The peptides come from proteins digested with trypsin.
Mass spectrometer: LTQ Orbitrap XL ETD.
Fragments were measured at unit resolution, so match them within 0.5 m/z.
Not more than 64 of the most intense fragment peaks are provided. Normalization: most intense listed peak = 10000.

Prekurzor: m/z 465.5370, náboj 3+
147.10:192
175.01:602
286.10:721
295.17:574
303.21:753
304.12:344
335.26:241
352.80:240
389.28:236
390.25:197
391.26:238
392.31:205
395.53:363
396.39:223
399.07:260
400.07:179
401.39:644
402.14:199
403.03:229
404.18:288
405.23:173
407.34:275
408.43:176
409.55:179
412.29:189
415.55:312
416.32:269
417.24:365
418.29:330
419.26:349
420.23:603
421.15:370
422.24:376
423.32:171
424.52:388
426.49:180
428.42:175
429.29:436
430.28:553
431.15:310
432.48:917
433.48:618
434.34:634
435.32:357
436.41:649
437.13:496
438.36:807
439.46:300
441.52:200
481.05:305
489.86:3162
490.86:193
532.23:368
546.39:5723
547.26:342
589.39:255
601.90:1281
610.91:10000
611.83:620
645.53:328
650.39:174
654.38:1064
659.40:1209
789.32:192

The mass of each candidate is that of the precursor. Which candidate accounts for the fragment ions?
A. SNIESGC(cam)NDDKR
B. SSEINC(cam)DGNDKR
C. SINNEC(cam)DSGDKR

Selected: B, SSEINC(cam)DGNDKR. Matched b and y ion counts: 7 for A, 14 for B and 7 for C.

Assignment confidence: 99%
Labelled peaks:
303.21  y2
352.80  y6 2+
417.24  b4
432.48  b8 2+ or y7 2+
489.86  y8 2+
532.23  y4
546.39  y9 2+
589.39  y5
601.90  b11-H2O 2+ or y10-H2O 2+
610.91  y10 2+ or b11 2+
654.38  y11 2+